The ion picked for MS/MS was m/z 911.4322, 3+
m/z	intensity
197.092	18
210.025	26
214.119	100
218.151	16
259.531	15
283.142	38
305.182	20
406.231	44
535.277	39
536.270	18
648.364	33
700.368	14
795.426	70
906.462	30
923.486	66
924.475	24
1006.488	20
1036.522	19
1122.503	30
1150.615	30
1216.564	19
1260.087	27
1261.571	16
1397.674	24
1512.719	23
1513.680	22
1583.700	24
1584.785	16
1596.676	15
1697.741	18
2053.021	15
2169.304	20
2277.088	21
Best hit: NVSYEEGKELADSC[Carbamidomethyl]NIQFLETSAK
Conf.: very high, 99%
Mods: carbamidomethylation on C14
Elemental formula: C116H182N30O44S
Share of listed intensity explained: 64%
Backbone bonds with an ion: 12 of 23
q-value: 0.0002
Observed mass: 2731.275 Da
Order taken from the database: N1-V2, Y4-A11, S13-C14, N15-I16, A23-K24
Peaks accounted for: 218.15 -> y2, 305.18 -> y3, 406.23 -> y4, 535.28 -> y5, 648.36 -> y6, 795.43 -> y7, 923.49 -> y8, 1150.62 -> y10, 1397.67 -> y12, 1512.72 -> y13, 1216.56 -> y21++, 1260.09 -> y22++, 214.12 -> b2, 906.46 -> y8-NH3, 197.09 -> b2-NH3, 283.14 -> b3-H2O

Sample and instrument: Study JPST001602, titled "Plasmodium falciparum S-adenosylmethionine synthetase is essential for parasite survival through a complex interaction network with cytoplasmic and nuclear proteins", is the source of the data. Sample conditions: organism: Plasmodium falciparum; strain: NF54; extract: streptavidin pull-down of biotinylated proteins; method: nanoLC-MS/MS Orbitrap Exploris 480 DDA positive mode. The protein sample was treated with trypsin for digestion. Fragmentation by HCD.